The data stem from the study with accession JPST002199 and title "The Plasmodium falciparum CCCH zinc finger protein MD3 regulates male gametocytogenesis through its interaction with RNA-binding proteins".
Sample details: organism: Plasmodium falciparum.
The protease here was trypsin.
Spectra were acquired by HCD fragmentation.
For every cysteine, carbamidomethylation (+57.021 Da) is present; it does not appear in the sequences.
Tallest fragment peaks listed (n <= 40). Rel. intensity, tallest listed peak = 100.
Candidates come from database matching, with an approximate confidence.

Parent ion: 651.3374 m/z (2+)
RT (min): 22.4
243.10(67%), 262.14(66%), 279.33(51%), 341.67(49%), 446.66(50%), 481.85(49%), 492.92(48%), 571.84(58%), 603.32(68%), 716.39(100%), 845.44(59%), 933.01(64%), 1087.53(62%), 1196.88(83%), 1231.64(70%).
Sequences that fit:
* LTNQELNNIDK 99%
Chemical formula: C54H92N16O21; Intensity explained: 38%; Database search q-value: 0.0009; Observed mass: 1300.660 Da
Fragment matches:
262.14  y2
603.32  y5
716.39  y6
845.44  y7
1087.53  y9